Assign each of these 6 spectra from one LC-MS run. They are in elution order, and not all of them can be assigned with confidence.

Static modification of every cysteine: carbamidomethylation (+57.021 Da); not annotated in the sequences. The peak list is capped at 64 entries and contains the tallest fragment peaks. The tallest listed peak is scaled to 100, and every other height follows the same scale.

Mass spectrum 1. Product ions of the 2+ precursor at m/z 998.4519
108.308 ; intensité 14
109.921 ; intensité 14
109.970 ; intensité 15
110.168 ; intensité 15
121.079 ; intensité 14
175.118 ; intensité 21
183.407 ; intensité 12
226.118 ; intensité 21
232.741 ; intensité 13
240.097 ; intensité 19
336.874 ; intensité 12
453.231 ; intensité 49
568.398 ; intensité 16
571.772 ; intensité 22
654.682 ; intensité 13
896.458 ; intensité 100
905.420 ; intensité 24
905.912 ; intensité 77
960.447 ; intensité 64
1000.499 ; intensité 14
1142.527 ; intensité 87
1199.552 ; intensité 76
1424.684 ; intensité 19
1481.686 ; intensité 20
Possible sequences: {"GEP[Oxidation]GSAGPQGPP[Oxidation]GP[Oxidation]SGEEGKR": "doubtful, 20%", "GEP[Oxidation]GSAGPQGP[Oxidation]P[Oxidation]GPSGEEGKR": "doubtful, 20%"}
Neutral mass: 1994.889 Da
Peak labels for the first candidate:
y_1: 175.118
int(AGP): 226.118
y_11^2: 571.772
y_19^2: 905.420
y_11: 1142.527
y_12: 1199.552
y_14: 1424.684
y_15: 1481.686

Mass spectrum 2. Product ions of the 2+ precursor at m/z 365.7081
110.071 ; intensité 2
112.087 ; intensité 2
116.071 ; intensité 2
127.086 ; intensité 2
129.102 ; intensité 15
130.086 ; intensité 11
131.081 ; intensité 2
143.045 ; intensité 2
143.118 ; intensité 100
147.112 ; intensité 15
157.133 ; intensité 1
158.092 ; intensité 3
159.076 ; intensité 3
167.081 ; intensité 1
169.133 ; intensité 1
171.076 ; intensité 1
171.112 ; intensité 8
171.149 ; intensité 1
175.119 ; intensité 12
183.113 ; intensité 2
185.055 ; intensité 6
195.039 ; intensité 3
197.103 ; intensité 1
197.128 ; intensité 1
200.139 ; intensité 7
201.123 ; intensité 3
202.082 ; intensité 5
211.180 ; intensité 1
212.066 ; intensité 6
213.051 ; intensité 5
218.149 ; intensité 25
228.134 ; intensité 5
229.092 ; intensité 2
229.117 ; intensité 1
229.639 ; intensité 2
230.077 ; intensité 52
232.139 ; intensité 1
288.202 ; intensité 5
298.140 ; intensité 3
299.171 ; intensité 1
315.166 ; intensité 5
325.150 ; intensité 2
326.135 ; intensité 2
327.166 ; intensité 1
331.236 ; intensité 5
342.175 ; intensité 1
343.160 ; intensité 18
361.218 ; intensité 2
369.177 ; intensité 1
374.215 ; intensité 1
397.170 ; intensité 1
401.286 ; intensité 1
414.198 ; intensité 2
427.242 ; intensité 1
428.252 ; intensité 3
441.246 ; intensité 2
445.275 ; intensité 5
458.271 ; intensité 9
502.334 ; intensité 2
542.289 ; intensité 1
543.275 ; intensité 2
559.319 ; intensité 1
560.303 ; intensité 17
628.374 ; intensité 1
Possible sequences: {"GLN[Deamidated]NLAK": "confident, 98%"}
Modified residues: deamidation on N3; Monoisotopic mass: 729.4021 Da; Neutral mass: 729.402 Da
Peak labels:
y_1-H2O: 129.102
y_1-NH3: 130.086
a_2: 143.118
y_1: 147.112
b_2: 171.112
y_2-H2O: 200.139
y_2-NH3: 201.123
int(N[Deamidated]N-CO): 202.082
y_2: 218.149
int(NL): 228.134
int(LN[Deamidated]): 229.117
int(N[Deamidated]N): 230.077
int(NLA): 299.171
y_3: 331.236
int(LN[Deamidated]N): 343.160
int(N[Deamidated]NLA): 414.198
y_4-NH3: 428.252
y_4: 445.275
y_5-NH3: 543.275
y_5: 560.303

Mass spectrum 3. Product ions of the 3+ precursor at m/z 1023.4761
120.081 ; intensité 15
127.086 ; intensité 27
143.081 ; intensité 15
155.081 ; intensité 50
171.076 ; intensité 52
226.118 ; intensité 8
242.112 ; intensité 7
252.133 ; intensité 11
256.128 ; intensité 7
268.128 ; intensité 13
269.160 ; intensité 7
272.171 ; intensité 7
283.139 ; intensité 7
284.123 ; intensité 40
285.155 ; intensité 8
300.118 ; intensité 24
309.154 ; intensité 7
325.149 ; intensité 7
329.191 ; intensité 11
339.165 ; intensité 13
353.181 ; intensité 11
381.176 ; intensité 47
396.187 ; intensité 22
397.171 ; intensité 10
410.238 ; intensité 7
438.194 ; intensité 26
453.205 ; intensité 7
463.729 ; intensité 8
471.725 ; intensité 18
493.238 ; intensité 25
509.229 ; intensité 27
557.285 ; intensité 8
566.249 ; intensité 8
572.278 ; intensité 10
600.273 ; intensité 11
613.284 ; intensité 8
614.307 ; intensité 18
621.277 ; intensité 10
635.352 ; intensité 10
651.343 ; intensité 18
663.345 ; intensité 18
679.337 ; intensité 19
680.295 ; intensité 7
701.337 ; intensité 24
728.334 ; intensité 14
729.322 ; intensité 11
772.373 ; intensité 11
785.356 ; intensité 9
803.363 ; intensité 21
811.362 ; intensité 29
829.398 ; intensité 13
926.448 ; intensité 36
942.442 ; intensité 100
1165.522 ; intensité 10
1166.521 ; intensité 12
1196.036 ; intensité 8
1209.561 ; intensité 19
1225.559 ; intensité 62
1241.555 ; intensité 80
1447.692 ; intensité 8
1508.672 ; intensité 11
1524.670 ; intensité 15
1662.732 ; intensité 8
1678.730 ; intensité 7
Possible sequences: {"GLP[Oxidation]GPPGAP[Oxidation]GPQGFQGPP[Oxidation]GEPGEP[Oxidation]GASGPMGPR": "doubtful, 15%", "GLP[Oxidation]GPP[Oxidation]GAPGPQGFQGPP[Oxidation]GEPGEP[Oxidation]GASGPMGPR": "doubtful, 15%"}
Neutral mass: 3067.406 Da
Peak labels for the first candidate:
immonium F: 120.081
int(PGA): 226.118
int(GAP[Oxidation]): 242.112
int(GPP): 252.133
int(P[Oxidation]GP): 268.128
y_2: 272.171
int(GPQ): 283.139
int(GEP): 284.123
int(P[Oxidation]GE): 300.118
int(GPPG): 309.154
int(GPP[Oxidation]G): 325.149
y_3: 329.191
int(PGAP[Oxidation]): 339.165
int(P[Oxidation]GPQ): 396.187
int(PP[Oxidation]GE): 397.171
int(P[Oxidation]GPQG): 453.205
y_10^2: 471.725
int(P[Oxidation]GPPGA): 493.238
y_5: 557.285
int(P[Oxidation]GPQGF): 600.273
y_13^2: 613.284
y_6: 614.307
a_8: 635.352
b_8: 663.345
y_7: 701.337
y_8: 772.373
y_17^2: 811.362
y_9: 829.398
y_10: 942.442
y_13: 1225.559
b_16: 1447.692
y_16: 1524.670
y_18: 1678.730

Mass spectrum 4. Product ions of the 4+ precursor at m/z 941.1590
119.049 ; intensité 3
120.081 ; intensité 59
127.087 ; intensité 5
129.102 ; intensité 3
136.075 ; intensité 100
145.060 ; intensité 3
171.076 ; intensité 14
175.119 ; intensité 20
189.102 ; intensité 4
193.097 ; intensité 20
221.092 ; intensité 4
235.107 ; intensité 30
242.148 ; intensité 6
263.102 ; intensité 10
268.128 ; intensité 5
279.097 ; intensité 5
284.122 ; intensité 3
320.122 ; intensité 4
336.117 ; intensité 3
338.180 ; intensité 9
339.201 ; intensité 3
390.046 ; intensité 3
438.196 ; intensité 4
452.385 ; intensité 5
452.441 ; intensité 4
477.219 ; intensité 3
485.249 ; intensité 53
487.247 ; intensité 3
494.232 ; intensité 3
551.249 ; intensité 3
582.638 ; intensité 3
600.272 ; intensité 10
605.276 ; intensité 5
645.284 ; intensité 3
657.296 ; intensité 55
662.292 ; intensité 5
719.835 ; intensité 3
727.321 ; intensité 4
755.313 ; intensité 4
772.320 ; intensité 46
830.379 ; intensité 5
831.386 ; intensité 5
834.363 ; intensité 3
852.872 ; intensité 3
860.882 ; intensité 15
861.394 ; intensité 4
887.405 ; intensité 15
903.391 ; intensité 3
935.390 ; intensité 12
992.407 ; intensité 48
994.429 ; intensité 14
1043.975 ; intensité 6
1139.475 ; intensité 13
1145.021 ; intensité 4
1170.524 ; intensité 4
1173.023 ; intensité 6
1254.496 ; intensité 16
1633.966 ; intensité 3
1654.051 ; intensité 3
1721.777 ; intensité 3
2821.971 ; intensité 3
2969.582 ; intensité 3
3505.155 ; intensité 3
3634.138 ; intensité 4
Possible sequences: {"GPQGHQGPAGP[Oxidation]P[Oxidation]GP[Oxidation]P[Oxidation]GPP[Oxidation]GP[Oxidation]PGVSGGGYDFGYDGDFYR": "doubtful, 30%", "GPQGHQGPAGP[Oxidation]P[Oxidation]GP[Oxidation]P[Oxidation]GP[Oxidation]PGPP[Oxidation]GVSGGGYDFGYDGDFYR": "doubtful, 30%"}
Neutral mass: 3760.607 Da
Peak labels for the first candidate:
immonium F: 120.081
a_2: 127.087
immonium Y: 136.075
int(SG): 145.060
int(GP[Oxidation]): 171.076
y_1: 175.119
int(GY-CO): 193.097
int(GY): 221.092
int(DF-CO): 235.107
int(DF): 263.102
int(P[Oxidation]GP): 268.128
int(YD): 279.097
int(GP[Oxidation]P[Oxidation]): 284.122
int(DFG): 320.122
int(GYD): 336.117
y_2: 338.180
int(P[Oxidation]GPP[Oxidation]G): 438.196
b_5: 477.219
y_3: 485.249
y_4: 600.272
b_6: 605.276
y_5: 657.296
b_7: 662.292
b_16^2: 727.321
y_6: 772.320
b_9: 830.379
b_19^2: 860.882
b_10: 887.405
y_7: 935.390
y_8: 992.407
b_22^2: 994.429
b_23^2: 1043.975
y_9: 1139.475
b_13: 1170.524
b_27^2: 1173.023
y_10: 1254.496

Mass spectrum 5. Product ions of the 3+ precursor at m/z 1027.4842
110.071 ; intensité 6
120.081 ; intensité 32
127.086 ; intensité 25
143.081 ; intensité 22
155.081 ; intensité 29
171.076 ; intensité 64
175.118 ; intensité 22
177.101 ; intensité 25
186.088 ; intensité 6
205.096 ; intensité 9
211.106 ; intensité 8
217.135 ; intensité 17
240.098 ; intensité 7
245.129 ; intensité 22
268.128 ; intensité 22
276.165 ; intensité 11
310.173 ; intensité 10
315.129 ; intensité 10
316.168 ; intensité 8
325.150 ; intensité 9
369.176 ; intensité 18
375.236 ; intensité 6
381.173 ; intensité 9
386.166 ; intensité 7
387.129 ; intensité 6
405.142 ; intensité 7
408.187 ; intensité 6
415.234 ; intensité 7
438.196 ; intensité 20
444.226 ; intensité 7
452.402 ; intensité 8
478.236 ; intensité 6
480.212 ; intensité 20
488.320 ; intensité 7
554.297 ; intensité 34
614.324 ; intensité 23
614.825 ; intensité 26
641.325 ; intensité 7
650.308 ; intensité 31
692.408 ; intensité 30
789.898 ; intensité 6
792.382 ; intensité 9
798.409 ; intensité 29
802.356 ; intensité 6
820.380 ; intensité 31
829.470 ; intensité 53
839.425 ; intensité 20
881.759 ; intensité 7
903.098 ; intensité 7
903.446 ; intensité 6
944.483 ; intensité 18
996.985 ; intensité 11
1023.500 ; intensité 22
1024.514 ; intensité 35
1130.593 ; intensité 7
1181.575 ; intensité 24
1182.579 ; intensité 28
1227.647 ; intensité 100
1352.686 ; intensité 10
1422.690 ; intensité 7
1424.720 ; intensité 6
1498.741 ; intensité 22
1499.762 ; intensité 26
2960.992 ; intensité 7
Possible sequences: {"GFP[Oxidation]GP[Oxidation]P[Oxidation]GPDGLP[Oxidation]GSMGPP[Oxidation]GTPSVDHGFLVTR": "doubtful, 15%", "GFP[Oxidation]GPP[Oxidation]GP[Oxidation]DGLP[Oxidation]GSMGPP[Oxidation]GTPSVDHGFLVTR": "doubtful, 15%"}
Neutral mass: 3079.431 Da
Peak labels for the first candidate:
immonium H: 110.071
immonium F: 120.081
y_1: 175.118
a_2: 177.101
b_2: 205.096
int(P[Oxidation]GP): 268.128
y_2: 276.165
int(GPP[Oxidation]G): 325.150
int(PP[Oxidation]GT): 369.176
y_3: 375.236
int(P[Oxidation]P[Oxidation]GP): 381.173
y_7^2: 415.234
y_4: 488.320
y_11^2: 614.324
y_11^2 13C: 614.825
y_6: 692.408
y_15-NH3^2: 789.898
y_15^2: 798.409
y_7: 829.470
y_8: 944.483
y_10: 1130.593
y_11: 1227.647
y_14: 1498.741

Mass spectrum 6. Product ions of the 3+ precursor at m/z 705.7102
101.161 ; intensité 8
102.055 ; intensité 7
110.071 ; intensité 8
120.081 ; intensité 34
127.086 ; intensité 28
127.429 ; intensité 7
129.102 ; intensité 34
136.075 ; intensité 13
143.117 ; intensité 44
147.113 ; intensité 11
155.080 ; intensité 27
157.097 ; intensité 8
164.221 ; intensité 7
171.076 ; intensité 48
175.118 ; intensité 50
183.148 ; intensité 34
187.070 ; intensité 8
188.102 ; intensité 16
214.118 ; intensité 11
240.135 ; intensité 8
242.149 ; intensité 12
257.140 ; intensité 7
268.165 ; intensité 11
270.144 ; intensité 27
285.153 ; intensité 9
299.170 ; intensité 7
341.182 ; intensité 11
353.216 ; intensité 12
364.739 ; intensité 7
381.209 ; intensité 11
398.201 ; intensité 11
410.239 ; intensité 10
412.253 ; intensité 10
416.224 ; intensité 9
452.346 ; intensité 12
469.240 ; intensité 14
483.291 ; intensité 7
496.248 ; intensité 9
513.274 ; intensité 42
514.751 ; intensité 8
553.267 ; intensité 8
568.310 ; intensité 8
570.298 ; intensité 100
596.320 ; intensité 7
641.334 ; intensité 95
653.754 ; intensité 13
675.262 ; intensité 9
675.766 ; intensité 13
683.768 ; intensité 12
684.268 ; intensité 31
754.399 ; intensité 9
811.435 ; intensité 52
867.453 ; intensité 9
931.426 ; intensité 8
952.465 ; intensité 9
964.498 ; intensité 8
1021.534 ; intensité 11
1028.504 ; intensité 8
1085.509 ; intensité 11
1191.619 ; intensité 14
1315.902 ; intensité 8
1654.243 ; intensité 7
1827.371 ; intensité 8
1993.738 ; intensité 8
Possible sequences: {"GLP[Oxidation]GVAGAVGEP[Oxidation]GPLGIAGPP[Oxidation]GAR": "doubtful, 35%"}
Neutral mass: 2114.109 Da
Peak labels:
immonium E: 102.055
int(GP-CO): 127.086
int(GV-CO): 129.102
a_2: 143.117
int(GP): 155.080
int(GV): 157.097
int(P[Oxidation]G): 171.076
y_1: 175.118
int(GE): 187.070
int(GIA): 242.149
y_5^2: 257.140
int(GPL): 268.165
int(P[Oxidation]GV): 270.144
int(GVAG): 285.153
int(VAGA): 299.170
b_4: 341.182
int(P[Oxidation]GPL): 381.209
int(P[Oxidation]GVAG): 398.201
y_4: 416.224
int(P[Oxidation]GVAGA): 469.240
y_5-NH3: 496.248
y_5: 513.274
y_6-NH3: 553.267
b_7: 568.310
y_6: 570.298
y_13^2: 596.320
y_7: 641.334
y_9: 811.435
y_22-NH3^2: 964.498

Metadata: The sample under study is from Homo sapiens. Dupuytren's disease tissue (cord and nodule) and normal palmar fascia from surgical patients were cultured as explants with heavy lysine labelling, and tissue extracts were analysed by label-free proteomics to compare matrisomal protein composition. Tissue was processed with or without a chondroitinase ABC pretreatment step before sequential guanidine and RapiGest extraction. Sample conditions: material: normal palmar fascia explant tissue; clinical group: normal (carpal tunnel surgery control). The proteins were cleaved with trypsin. Mass spectrometer: Q Exactive.